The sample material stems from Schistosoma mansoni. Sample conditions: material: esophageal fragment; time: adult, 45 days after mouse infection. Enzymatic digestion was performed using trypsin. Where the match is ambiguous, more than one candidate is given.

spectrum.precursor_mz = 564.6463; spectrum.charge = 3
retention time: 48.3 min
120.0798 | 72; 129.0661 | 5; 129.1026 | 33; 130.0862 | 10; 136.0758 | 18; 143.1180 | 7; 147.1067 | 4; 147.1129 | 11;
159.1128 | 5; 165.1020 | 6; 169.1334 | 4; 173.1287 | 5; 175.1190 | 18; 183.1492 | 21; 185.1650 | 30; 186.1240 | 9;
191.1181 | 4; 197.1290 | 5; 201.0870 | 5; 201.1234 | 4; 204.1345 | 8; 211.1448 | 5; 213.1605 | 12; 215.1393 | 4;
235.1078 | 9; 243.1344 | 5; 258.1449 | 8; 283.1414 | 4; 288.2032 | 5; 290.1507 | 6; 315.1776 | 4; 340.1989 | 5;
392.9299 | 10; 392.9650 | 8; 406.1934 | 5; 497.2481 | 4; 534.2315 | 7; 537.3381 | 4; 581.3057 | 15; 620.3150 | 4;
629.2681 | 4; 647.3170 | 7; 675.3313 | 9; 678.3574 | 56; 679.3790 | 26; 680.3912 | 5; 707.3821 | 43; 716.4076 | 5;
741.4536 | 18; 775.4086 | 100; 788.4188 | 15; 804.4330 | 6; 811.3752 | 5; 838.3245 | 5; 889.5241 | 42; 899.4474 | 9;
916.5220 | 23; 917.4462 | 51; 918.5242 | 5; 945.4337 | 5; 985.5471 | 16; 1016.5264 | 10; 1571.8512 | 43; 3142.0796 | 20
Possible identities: {"GPARDPLPLPPSVGYR": 0.90}
Theoretical neutral mass: 1690.9155 Da | Precursor mass error: +0.9 ppm | Matched intensity: 29% | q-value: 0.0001 | Protein: Putative rna binding motif protein 4,lark (G4V7B4) | Organism: Schistosoma mansoni | Observed mass: 1690.917 Da
Assignments: 175.12 [y1] | 581.31 [y5] | 678.36 [y6] | 775.41 [y7] | 985.55 [y9] | 497.25 [b5] | 707.38 [b7] | 804.43 [b8] | 136.08 [Imm-Y]